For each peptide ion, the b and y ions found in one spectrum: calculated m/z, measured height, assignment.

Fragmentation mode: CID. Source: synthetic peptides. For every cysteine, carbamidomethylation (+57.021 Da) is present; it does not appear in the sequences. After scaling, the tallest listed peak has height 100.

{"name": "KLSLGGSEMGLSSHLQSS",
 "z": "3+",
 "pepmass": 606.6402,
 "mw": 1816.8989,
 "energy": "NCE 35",
 "mass": [193.0819,452.2339,480.7446,499.3239,523.7504,537.2866,556.3453,571.2834,580.8026,588.2717,658.3155,692.8481,745.3475,749.3901,772.4199,788.8672,813.4194,845.4092,856.9354,858.4316,903.4604,960.4819],
 "height": [7.7,1.3,2.6,1.3,3.8,6.4,2.6,2.6,6.4,12.8,2.6,9.0,3.8,16.7,2.6,1.3,100.0,3.8,41.0,7.7,1.3,2.6],
 "ion": ["y2","b9²⁺","b10²⁺","b5","y10²⁺","b11²⁺","b6","y5","b12²⁺","y11²⁺","y6","b14²⁺","y7","b15²⁺","b8","y16²⁺","b16²⁺","y17²⁺","b17²⁺","y8","b9","b10"]}

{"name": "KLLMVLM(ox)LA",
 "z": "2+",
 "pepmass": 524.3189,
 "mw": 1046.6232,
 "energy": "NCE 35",
 "mass": [203.1390,242.1863,243.6591,350.1744,355.2704,423.2530,463.2585,479.7950,486.3109,562.3269,585.3793,693.3674,698.4633,806.4514,845.4987,919.5355,958.5828],
 "height": [14.0,4.0,3.0,19.0,14.0,20.0,57.0,100.0,26.0,13.0,64.0,15.0,19.0,3.0,45.0,2.0,3.0],
 "ion": ["y2","b2","b4²⁺","y3","b3","b7²⁺","y4","b8²⁺","b4","y5","b5","y6","b6","y7","b7","y8","b8"]}

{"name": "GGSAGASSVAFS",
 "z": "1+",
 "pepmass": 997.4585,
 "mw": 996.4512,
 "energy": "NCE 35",
 "mass": [401.1779,423.2238,488.2100,510.2558,575.2420,597.2878,668.3250,674.3104,725.3464,745.3475,796.3835,883.4156,892.4159],
 "height": [4.3,4.3,8.7,4.3,6.5,6.5,2.2,37.0,10.9,47.8,6.5,4.3,100.0],
 "ion": ["b6","y4","b7","y5","b8","y6","y7","b9","y8","b10","y9","y10","b11"]}

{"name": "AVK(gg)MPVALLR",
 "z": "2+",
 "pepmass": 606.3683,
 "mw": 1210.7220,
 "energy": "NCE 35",
 "mass": [175.1190,288.2030,370.7098,401.2871,413.2507,472.3242,521.3155,544.2912,571.3926,641.3439,668.4454,740.4124,799.4858,811.4495,924.5335,1037.6176,1041.6238],
 "height": [1.0,7.0,1.0,5.0,40.0,6.0,100.0,28.0,10.0,2.0,66.0,3.0,63.0,2.0,4.0,4.0,5.0],
 "ion": ["y1","y2","b6²⁺","y3","b3","y4","y8²⁺","b4","y5","b5","y6","b6","y7","b7","b8","b9","y8"]}

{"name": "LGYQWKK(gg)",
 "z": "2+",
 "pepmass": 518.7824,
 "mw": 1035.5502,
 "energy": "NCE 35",
 "mass": [171.1128,261.1557,334.1761,352.1979,388.7081,389.2507,433.7296,462.2347,575.3300,648.3140,703.3886,776.4090,866.4519,923.4734],
 "height": [3.0,38.0,14.0,5.0,1.0,23.0,100.0,78.0,100.0,17.0,40.0,13.0,15.0,19.0],
 "ion": ["b2","y1","b3","y4²⁺","b6²⁺","y2","y5²⁺","b4","y3","b5","y4","b6","y5","y6"]}

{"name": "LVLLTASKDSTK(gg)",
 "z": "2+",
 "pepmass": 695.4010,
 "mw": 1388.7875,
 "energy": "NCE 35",
 "mass": [213.1598,261.1557,326.2438,362.2034,390.1983,439.3279,449.2354,471.2870,476.2407,514.8030,532.7828,540.3755,564.2624,565.3268,589.3248,611.4127,638.8590,698.4447,779.3893,826.5397,850.4265,941.5666,951.4742,1028.5986,1064.5582,1129.6464,1177.6423],
 "height": [12.0,24.0,32.0,18.0,1.0,12.0,14.0,1.0,6.0,1.0,11.0,15.0,18.0,6.0,53.0,18.0,23.0,1.0,57.0,9.0,63.0,22.0,100.0,17.0,25.0,28.0,11.0],
 "ion": ["b2","y1","b3","y2","y6²⁺","b4","y3","b9²⁺","y8²⁺","b10²⁺","y9²⁺","b5","y4","b11²⁺","y10²⁺","b6","y11²⁺","b7","y6","b8","y7","b9","y8","b10","y9","b11","y10"]}

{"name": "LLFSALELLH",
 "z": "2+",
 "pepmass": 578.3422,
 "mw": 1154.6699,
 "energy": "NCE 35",
 "mass": [227.1754,269.1608,374.2438,382.2449,461.2758,465.2582,511.2875,521.8002,532.3130,624.3715,645.3970,695.4086,774.4396,782.4407,887.5237,929.5091,1000.6077,1042.5931],
 "height": [22.0,4.0,8.0,9.0,6.0,33.0,23.0,4.0,18.0,38.0,13.0,16.0,11.0,30.0,5.0,100.0,6.0,2.0],
 "ion": ["b2","y2","b3","y3","b4","y8²⁺","y4","y9²⁺","b5","y5","b6","y6","b7","y7","b8","y8","b9","y9"]}